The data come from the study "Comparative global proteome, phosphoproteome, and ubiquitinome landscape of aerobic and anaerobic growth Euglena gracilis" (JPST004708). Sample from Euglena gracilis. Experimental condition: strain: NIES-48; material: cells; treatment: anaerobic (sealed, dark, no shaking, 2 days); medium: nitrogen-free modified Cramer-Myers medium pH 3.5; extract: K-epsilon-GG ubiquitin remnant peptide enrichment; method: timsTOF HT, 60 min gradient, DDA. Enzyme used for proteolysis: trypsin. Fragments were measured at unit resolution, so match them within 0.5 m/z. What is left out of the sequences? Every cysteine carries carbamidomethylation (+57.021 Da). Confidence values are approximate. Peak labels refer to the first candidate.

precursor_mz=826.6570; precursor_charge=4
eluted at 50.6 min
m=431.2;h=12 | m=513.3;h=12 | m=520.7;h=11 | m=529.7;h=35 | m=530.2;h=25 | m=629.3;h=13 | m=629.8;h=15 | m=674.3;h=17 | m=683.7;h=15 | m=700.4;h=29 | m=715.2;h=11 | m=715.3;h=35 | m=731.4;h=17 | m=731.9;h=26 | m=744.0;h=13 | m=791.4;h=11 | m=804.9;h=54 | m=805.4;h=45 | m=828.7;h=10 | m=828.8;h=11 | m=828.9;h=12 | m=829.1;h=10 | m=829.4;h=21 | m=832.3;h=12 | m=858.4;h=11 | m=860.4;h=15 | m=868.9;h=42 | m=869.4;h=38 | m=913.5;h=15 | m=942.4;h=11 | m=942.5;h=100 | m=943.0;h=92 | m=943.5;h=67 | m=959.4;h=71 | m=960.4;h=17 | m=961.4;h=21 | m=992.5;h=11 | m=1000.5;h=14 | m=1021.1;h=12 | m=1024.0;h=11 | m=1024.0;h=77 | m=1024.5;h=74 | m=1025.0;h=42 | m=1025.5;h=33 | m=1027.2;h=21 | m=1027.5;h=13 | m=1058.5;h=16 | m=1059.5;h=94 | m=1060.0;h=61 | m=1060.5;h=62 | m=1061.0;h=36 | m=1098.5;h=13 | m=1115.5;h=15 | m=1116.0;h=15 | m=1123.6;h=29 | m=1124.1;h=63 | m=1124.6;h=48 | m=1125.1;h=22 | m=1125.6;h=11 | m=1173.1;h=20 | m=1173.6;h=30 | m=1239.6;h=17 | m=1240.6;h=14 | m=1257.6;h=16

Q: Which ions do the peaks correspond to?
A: 700.4 -> y6, 913.5 -> y9 +GGV, 1000.5 -> y10 +S, 731.4 -> y14++, 804.9 -> y15++ +F, 868.9 -> y16++ +Q, 942.5 -> y17++ +F, 1024.0 -> y18++ +Y, 1059.5 -> y19++ +A, 1124.1 -> y20++ +Q, 1173.1 -> y21++ +V, 513.3 -> b5, 715.3 -> b7 +SD, 959.4 -> b9 +LM, 1058.5 -> b10 +V, 1257.6 -> b12 +QA, 1239.6 -> b12-H2O, 960.4 -> b9 isotope

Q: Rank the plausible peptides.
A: IIGDNSDLMVQAYFQFDAFKSGGVTSSHLR
Certainty: confident, 99%

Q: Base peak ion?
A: m/z 942.5, ion y17++, the last 17 residues (FQFDAFKSGGVTSSHLR), charge 2+.

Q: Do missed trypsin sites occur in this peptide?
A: 1 in total, after K20.

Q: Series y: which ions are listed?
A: y6, y9, y10, y14, y15, y16, y17, y18, y19, y20 and y21.